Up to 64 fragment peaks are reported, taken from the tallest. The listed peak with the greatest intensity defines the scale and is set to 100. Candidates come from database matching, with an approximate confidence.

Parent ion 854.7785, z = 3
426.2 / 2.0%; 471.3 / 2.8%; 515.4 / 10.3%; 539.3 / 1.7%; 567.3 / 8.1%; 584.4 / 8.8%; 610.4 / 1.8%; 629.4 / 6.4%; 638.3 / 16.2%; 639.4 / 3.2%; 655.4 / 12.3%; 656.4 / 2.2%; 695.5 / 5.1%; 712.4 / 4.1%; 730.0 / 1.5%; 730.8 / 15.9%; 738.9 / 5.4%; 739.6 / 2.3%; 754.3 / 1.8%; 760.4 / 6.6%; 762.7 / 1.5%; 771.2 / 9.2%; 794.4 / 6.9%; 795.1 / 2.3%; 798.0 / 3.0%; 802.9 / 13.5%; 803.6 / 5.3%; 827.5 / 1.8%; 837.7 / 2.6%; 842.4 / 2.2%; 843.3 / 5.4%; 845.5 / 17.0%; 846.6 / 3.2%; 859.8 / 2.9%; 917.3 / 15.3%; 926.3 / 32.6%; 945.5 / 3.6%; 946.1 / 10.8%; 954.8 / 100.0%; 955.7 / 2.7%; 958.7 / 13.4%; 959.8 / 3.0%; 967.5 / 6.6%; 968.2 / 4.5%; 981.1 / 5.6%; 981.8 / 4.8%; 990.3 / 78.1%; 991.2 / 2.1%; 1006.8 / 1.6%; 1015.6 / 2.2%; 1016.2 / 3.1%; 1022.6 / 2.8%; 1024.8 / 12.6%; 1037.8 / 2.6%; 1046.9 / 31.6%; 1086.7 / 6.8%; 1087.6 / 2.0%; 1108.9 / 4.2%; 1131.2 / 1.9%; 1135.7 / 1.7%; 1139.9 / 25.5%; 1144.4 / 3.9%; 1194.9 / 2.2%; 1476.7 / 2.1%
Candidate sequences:
1) GNIWLAGPNVGHFLQIDTNPAATR (confidence 0.99)
Formula: C115H176N34O33
Theoretical neutral mass: 2561.3139 Da
Precursor mass error: -0.1 ppm
Intensity explained: 83%
Bonds covered: 14 of 23
Protein: Tail fiber domain-containing protein (GAN91_03070, A0A1G1U954)
Species: Bacteroides thetaiotaomicron
Order not shown by the fragments: G1-I3, P8-V10, G11-L14, D17-T18, P20-A21
Fragment ions:
515.4: y5
629.4: y6
845.5: y8
958.7: y9
1086.7: y10
771.2: y14^2
926.3: y17^2
954.8: y18^2
990.3: y19^2
1046.9: y20^2
1139.9: y21^2
471.3: b4
584.4: b5
655.4: b6
1022.6: b10
1476.7: b14
738.9: b14^2
802.9: b15^2
859.8: b16^2
967.5: b18^2
1024.8: b19^2
1108.9: b21^2
1144.4: b22^2
1194.9: b23^2
567.3: b5-17
638.3: b6-17
695.5: b7-17
730.8: b14-17^2 or y7
917.3: b17^2 or y17-18^2
639.4: b6-17+i
656.4: b6+i
846.6: y8+i
959.8: y9+i
1087.6: y10+i

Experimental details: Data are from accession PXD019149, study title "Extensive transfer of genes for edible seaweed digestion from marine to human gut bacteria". The sample under study is from Bacteroides thetaiotaomicron. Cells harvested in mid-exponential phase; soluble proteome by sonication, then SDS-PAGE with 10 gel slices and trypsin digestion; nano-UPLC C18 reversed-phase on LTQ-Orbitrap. Peptides were produced with trypsin as the protease. The instrument was LTQ Orbitrap Classic, and the fragmentation method was CID. The fragment scans are low resolution (about ±0.5 m/z).